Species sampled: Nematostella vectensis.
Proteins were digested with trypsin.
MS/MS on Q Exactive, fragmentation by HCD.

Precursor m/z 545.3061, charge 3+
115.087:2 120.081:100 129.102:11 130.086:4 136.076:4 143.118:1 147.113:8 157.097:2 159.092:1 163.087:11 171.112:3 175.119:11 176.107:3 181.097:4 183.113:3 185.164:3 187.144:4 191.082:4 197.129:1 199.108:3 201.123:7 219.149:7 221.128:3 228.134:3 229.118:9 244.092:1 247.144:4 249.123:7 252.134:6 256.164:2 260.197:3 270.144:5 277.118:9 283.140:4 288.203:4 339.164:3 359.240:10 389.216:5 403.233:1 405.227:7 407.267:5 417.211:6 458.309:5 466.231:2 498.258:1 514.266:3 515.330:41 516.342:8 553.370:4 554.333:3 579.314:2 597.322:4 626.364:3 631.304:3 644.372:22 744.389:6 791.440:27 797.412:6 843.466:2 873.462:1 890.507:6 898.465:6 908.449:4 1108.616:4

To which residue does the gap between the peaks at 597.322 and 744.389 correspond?
The residue matching the gap of 147.067 is phenylalanine (F), residue mass 147.068.

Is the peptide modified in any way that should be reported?
Negative.

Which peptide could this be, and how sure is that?
1. IDVPTAFVFEGVALR (99%)

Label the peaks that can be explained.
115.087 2 none
120.081 100 imm. F
129.102 11 internal-GV-CO
130.086 4 none
136.076 4 none
143.118 1 internal-VA-CO
147.113 8 none
157.097 2 internal-GV
159.092 1 none
163.087 11 none
171.112 3 internal-VA
175.119 11 y1
176.107 3 none
181.097 4 internal-PT-H2O
183.113 3 none
185.164 3 none
187.144 4 none
191.082 4 none
197.129 1 internal-VP
199.108 3 internal-PT
201.123 7 a2
219.149 7 internal-FV-CO
221.128 3 none
228.134 3 internal-GVA
229.118 9 b2
244.092 1 none
247.144 4 internal-FV
249.123 7 internal-FE-CO
252.134 6 internal-PTA-H2O
256.164 2 none
260.197 3 none
270.144 5 internal-PTA
277.118 9 internal-FE
283.140 4 none
288.203 4 y2
339.164 3 none
359.240 10 y3
389.216 5 none
403.233 1 none
405.227 7 none
407.267 5 none
417.211 6 internal-PTAF
458.309 5 y4
466.231 2 none
498.258 1 none
514.266 3 none
515.330 41 y5
516.342 8 none
553.370 4 none
554.333 3 none
579.314 2 b6-H2O
597.322 4 b6
626.364 3 y6-H2O
631.304 3 none
644.372 22 y6
744.389 6 b7
791.440 27 y7
797.412 6 none
843.466 2 b8
873.462 1 none
890.507 6 y8
898.465 6 none
908.449 4 none
1108.616 4 y10